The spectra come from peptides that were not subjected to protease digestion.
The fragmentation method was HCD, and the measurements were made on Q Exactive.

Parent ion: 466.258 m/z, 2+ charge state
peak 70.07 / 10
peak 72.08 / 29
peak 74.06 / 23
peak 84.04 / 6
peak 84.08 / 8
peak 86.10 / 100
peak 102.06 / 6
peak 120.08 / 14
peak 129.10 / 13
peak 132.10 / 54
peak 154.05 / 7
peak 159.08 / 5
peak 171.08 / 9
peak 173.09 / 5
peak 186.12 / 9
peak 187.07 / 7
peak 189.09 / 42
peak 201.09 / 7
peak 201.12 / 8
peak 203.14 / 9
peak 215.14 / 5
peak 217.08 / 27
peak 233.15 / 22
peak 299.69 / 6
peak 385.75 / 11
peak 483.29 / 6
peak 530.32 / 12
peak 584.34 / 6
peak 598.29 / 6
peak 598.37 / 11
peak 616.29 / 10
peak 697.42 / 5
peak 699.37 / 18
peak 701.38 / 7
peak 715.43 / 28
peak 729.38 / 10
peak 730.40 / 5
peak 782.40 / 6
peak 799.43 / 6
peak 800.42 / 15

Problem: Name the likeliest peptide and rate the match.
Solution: SEGKPSLTL
Confidence: firm, 99%

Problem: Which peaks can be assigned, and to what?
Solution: immonium L/I (86.10), y1+ (132.10), a2+ (189.09), y7+ (715.43), b2+ (217.08), immonium T (74.06), y2+ (233.15), b7+ (699.37), b8+ (800.42), y5+ (530.32), immonium P (70.07), int. GK (186.12), immonium K-NH3 (84.08), int. SL (201.12), int. EG (187.07), immonium E-H2O (84.04), immonium E (102.06), b8-H2O+ (782.40), y2-H2O+ (215.14), y7-H2O+ (697.42), int. EG-CO (159.08)